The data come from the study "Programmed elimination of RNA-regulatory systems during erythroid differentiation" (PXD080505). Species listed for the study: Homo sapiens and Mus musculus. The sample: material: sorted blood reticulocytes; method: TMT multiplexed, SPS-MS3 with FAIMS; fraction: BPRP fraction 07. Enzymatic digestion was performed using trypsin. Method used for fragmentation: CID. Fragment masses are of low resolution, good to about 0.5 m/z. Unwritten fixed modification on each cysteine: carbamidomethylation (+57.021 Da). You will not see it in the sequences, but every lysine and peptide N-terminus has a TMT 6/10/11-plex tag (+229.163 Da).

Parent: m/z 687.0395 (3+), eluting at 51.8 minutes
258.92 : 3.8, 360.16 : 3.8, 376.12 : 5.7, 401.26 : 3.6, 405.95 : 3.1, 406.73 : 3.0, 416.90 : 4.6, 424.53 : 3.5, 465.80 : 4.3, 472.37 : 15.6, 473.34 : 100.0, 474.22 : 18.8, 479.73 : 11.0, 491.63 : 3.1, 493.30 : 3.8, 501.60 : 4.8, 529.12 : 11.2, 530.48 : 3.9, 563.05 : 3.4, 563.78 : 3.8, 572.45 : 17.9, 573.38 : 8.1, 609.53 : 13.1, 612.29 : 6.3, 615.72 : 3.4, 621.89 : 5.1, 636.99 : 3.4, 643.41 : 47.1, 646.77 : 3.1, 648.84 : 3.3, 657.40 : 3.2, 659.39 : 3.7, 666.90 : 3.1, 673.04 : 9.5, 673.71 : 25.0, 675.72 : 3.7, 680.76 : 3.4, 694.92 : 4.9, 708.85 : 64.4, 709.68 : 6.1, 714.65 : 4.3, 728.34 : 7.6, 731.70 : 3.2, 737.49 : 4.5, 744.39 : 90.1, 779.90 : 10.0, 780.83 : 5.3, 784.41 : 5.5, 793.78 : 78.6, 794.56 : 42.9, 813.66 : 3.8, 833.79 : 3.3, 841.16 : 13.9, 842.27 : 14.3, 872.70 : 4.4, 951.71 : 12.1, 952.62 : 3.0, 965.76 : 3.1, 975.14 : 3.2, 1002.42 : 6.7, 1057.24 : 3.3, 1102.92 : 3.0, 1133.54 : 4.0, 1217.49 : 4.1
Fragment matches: {"376.12": "y1 +K", "473.34": "y2 +P", "572.45": "y3 +V", "643.41": "y4 +A", "1002.42": "y7 +CQA", "479.73": "b6++", "529.12": "b7++ +V", "1217.49": "b8 +C", "609.53": "b8++", "673.71": "b9++ +Q", "708.85": "b10++ +A", "744.39": "b11++ or y11++", "793.78": "b12++ or y12++"}
Peptide: EDVTHFVCQAAVPK (confidence 0.99)
Mass error: -0.3 ppm
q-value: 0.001
Source protein: AP-1 complex subunit gamma-like 2 (Ap1g2, O88512)
Species: Mus musculus